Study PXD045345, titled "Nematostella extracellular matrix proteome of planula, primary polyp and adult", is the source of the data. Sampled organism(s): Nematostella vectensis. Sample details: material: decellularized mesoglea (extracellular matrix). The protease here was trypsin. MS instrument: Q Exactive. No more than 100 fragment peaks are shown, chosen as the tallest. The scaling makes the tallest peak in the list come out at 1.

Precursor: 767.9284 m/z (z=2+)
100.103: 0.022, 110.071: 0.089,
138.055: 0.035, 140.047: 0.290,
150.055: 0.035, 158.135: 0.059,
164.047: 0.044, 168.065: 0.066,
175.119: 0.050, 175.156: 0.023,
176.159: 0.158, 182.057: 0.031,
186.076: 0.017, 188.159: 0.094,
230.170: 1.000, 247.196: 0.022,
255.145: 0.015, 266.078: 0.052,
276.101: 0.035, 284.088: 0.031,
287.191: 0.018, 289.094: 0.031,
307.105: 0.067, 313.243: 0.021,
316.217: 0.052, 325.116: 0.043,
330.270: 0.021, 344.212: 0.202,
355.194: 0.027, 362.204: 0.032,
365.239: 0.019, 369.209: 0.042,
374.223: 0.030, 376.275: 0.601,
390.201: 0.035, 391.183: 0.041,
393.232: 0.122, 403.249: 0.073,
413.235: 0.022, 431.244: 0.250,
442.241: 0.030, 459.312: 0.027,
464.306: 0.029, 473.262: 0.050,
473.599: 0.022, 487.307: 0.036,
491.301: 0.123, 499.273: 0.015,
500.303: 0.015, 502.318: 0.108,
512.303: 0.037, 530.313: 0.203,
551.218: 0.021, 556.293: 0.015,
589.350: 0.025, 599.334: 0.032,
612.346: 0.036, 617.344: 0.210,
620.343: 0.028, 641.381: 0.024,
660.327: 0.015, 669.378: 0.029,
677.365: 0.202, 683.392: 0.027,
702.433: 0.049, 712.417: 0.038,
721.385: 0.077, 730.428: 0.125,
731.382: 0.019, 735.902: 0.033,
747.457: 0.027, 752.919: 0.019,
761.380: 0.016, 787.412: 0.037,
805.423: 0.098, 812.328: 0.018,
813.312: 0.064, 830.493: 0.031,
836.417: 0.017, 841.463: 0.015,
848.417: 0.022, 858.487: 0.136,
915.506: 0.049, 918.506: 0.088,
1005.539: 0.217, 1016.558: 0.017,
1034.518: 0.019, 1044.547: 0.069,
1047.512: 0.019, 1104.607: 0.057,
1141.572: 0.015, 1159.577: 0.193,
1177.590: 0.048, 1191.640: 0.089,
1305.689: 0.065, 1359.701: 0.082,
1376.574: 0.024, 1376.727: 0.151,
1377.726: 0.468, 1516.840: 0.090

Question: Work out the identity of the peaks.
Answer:
y1 +K(tmt): 376.28
y2 +D: 491.30
y3 +E: 620.34
y4 +G: 677.37
y5 +Q: 805.42
y6 +L: 918.51
y7 +S: 1005.54
y8 +V: 1104.61
y9 +S: 1191.64
b1 +(tmt)-N: 344.21
b2 +S: 431.24
b3 +V: 530.31
b4 +S: 617.34
b5 +L: 730.43
b6 +Q: 858.49
b7 +G: 915.51
b8 +E: 1044.55
b9 +D: 1159.58
y5-H2O: 787.41
b2-H2O: 413.24
b3-H2O: 512.30
b4-H2O: 599.33
b5-H2O: 712.42
b6-NH3: 841.46
b9-H2O: 1141.57
a1: 316.22
a2: 403.25
a3: 502.32
a4: 589.35
a5: 702.43
a6: 830.49
a8: 1016.56
whole tag: 230.17

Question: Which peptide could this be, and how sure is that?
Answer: (tmt)-NSVSLQGEDK(tmt) (0.99)

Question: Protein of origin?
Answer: Transmembrane protein 198 (NEMVEDRAFT_v1g225955, A8DWB7), residues 78 to 87.

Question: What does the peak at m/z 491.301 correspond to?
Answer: The signal at m/z 491.301 corresponds to y2, namely the last 2 residues (DK), charge 1+.

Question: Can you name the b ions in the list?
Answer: b1, b2, b3, b4, b5, b6, b7, b8 and b9.